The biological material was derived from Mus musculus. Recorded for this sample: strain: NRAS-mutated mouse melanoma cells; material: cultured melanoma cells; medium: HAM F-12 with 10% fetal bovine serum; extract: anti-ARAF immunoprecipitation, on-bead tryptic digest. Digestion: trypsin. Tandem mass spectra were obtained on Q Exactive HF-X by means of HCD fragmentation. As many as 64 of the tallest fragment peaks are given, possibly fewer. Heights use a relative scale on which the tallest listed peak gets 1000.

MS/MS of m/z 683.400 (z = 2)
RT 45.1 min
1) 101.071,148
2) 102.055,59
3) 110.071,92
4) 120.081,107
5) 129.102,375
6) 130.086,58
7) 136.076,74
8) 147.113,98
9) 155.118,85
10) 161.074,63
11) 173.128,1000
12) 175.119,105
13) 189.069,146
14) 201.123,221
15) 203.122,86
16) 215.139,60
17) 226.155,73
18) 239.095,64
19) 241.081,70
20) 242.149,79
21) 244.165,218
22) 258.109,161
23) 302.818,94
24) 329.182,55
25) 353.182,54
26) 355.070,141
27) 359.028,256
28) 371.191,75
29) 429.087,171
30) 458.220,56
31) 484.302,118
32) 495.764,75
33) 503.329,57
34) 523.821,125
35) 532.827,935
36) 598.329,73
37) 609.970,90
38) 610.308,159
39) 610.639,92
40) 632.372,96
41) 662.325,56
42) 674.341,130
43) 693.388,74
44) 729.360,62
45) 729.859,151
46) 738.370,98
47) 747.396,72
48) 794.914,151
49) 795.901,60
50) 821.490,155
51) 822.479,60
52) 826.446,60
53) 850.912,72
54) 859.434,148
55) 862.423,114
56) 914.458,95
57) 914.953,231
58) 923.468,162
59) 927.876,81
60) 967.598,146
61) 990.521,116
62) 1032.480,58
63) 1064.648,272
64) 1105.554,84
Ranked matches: {"GMIPPGTQLVKPK": 0.90}
Modifications: none
Chemical formula: C62H108N16O16S
Theoretical neutral mass: 1364.7850 Da
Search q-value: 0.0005
Neutral mass: 1364.785 Da
Residues the ladder does not order: G1-M2, P5-K11
Assigned peaks:
1) 101.071,148 = Imm-Q
2) 102.055,59 = n/a
3) 110.071,92 = n/a
4) 120.081,107 = n/a
5) 129.102,375 = y1-H2O
6) 130.086,58 = y1-NH3
7) 136.076,74 = n/a
8) 147.113,98 = y1
9) 155.118,85 = n/a
10) 161.074,63 = a2
11) 173.128,1000 = n/a
12) 175.119,105 = n/a
13) 189.069,146 = b2
14) 201.123,221 = n/a
15) 203.122,86 = n/a
16) 215.139,60 = n/a
17) 226.155,73 = y2-H2O
18) 239.095,64 = n/a
19) 241.081,70 = n/a
20) 242.149,79 = n/a
21) 244.165,218 = y2
22) 258.109,161 = n/a
23) 302.818,94 = n/a
24) 329.182,55 = n/a
25) 353.182,54 = internal-PPGT
26) 355.070,141 = n/a
27) 359.028,256 = n/a
28) 371.191,75 = n/a
29) 429.087,171 = n/a
30) 458.220,56 = n/a
31) 484.302,118 = y9^2
32) 495.764,75 = n/a
33) 503.329,57 = n/a
34) 523.821,125 = y10-H2O^2
35) 532.827,935 = y10^2
36) 598.329,73 = n/a
37) 609.970,90 = n/a
38) 610.308,159 = n/a
39) 610.639,92 = n/a
40) 632.372,96 = n/a
41) 662.325,56 = n/a
42) 674.341,130 = n/a
43) 693.388,74 = n/a
44) 729.360,62 = n/a
45) 729.859,151 = n/a
46) 738.370,98 = n/a
47) 747.396,72 = n/a
48) 794.914,151 = n/a
49) 795.901,60 = n/a
50) 821.490,155 = n/a
51) 822.479,60 = n/a
52) 826.446,60 = n/a
53) 850.912,72 = n/a
54) 859.434,148 = n/a
55) 862.423,114 = n/a
56) 914.458,95 = n/a
57) 914.953,231 = n/a
58) 923.468,162 = n/a
59) 927.876,81 = n/a
60) 967.598,146 = y9
61) 990.521,116 = n/a
62) 1032.480,58 = n/a
63) 1064.648,272 = y10
64) 1105.554,84 = n/a
Looks chimeric with: SIQEIQELDKDDESLRK, 3+, precursor 682.68. Ions: b2 201.123, b3 329.182, y4 503.329, y5 632.372, y6 747.396, y7 862.423, y8 990.521, y9 1105.554